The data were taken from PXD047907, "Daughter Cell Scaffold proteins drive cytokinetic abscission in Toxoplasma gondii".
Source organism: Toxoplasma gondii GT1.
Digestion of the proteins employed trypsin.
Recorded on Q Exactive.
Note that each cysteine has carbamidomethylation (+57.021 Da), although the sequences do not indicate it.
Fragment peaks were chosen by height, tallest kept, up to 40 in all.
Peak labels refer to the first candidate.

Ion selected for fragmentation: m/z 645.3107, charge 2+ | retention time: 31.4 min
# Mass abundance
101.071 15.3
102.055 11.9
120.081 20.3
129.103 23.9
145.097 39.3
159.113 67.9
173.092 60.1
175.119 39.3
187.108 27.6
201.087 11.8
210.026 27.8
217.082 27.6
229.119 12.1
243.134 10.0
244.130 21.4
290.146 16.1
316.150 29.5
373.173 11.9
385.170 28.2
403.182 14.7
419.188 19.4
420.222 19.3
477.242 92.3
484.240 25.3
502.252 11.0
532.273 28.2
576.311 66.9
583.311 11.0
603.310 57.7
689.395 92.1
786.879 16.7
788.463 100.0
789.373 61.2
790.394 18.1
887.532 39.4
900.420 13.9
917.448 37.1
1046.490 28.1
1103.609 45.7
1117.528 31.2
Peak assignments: y_1 +R (175.119) | y_2 +D (290.146) | y_3 +E (419.188) | y_4 +L (532.273) | y_5 +A (603.310) | y_7 +QW (917.448) | y_8 +E (1046.490) | y_9 +A (1117.528) | b_2 +TA (173.092) | b_3 +A (244.130) | b_4 +E (373.173) | y_7-NH3 (900.420) | a_2 (145.097) | imm. Q (101.071) | imm. E (102.055)
Proposed peptides:
- TAAEQWALEDR | 0.99
Mods: none
Chemical formula: C55H84N16O20
Bonds covered: 8 of 10
Source protein: Probable ATP-dependent 6-phosphofructokinase (TGGT1_240890, S7W0F4)
Taxon: Toxoplasma gondii
Measured neutral mass: 1288.607 Da
Residues whose order the peaks leave open: T1-A2, Q5-W6
Probable second peptide in the scan: SVSEVVLVGGSTR [z=2] - b_2 (187.108) | b_4 (403.182) | y_4 (420.222) | y_5 (477.242) | b_5 (502.252) | y_6 (576.311) | y_7 (689.395) | y_8 (788.463) | y_9 (887.532) | y_11 (1103.609)